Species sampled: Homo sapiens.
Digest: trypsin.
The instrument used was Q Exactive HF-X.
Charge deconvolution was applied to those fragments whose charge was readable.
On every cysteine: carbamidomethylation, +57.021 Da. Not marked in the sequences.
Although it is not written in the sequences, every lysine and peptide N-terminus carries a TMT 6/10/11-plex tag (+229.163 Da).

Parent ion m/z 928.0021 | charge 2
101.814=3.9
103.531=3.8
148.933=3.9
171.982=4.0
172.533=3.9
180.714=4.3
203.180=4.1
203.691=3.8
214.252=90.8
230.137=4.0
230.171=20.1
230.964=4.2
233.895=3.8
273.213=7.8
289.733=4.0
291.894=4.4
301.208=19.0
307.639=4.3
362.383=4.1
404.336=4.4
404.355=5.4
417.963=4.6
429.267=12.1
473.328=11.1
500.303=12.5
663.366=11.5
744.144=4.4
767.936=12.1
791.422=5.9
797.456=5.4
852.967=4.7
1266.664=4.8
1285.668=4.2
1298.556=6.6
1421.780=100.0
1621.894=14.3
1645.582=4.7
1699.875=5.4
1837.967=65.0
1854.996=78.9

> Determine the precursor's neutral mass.
In daltons, 1853.990, from (m/z − 1.00728) × 2.

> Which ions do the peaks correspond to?
ion	m/z
tag ion	230.17
a1	273.21
b1	301.21
b2	429.27
b3	500.30
b4	663.37
b10(2+)	767.94
b5	791.42
b12-H2O(2+)	852.97
b9	1421.78
b11	1621.89
precursor	1855.00

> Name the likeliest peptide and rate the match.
{"AQAYQTGKDISTN": "99%"}

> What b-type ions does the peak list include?
b1, b2, b3, b4, b5, b9, b10 and b11.

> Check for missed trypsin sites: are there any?
missed=1; after K8.

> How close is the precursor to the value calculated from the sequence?
Theoretical m/z 928.0017; mass error +0.4 ppm.